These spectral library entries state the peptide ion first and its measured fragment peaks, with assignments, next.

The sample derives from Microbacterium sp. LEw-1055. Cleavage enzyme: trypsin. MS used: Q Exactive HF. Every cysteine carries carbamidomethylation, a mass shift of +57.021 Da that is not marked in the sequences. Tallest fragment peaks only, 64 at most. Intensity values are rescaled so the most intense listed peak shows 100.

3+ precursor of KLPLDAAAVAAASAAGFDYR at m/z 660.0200
136.076	22	Y immonium
141.066	5	int. AS-18
143.081	15	int. AA
149.293	4	?
158.092	5	y1-17
159.076	14	int. AS
171.113	4	int. AV
175.118	27	y1
183.151	6	?
185.165	6	?
206.092	4	?
212.103	15	?
212.908	14	?
217.137	6	?
251.101	5	?
302.526	5	?
320.126	5	int. GFD
321.156	8	y2-17
326.170	9	int. PLD
338.182	100	y2
397.207	6	int. PLDA
539.282	7	int. PLDAAA
657.300	32	y5
709.418	8	b7
728.334	26	y6
780.459	24	b8
799.370	18	y7
879.520	25	b9
886.405	24	y8
887.393	7	?
950.575	15	b10
951.565	6	?
957.444	8	y9
Reliability: near certain, 99%